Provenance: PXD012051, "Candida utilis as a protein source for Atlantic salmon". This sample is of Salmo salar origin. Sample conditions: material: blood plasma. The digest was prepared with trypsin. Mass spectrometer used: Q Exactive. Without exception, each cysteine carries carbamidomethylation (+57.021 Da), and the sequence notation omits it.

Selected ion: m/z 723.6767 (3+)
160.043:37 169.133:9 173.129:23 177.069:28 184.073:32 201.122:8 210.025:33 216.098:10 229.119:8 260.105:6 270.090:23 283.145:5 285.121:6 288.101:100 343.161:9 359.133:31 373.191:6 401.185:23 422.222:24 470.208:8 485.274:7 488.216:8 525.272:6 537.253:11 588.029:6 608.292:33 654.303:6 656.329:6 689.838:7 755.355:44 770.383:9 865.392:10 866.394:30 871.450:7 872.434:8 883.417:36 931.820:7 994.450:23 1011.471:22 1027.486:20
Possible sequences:
#1 [Formyl]-MQLSQSLDNLQQFADSTSK, 90%
Mods: formylation on the N-terminus
Calculated monoisotopic mass: 2168.0056 Da
Error: +1.2 ppm
Backbone bonds with an ion: 10 of 18
Precursor neutral mass: 2168.008 Da
Assigned peaks: 422.222 -> y4+ | 537.253 -> y5+ | 608.292 -> y6+ | 755.355 -> y7+ | 883.417 -> y8+ | 1011.471 -> y9+ | 160.043 -> b1+ | 288.101 -> b2+ | 401.185 -> b3+ | 488.216 -> b4+ | 866.394 -> y8-NH3+ | 994.450 -> y9-NH3+ | 270.090 -> b2-H2O+ | 470.208 -> b4-H2O+ | 260.105 -> a2+ | 373.191 -> a3+ | 173.129 -> internal-LS-CO | 201.122 -> internal-LS | 216.098 -> internal-SQ | 229.119 -> internal-LD | 343.161 -> internal-LDN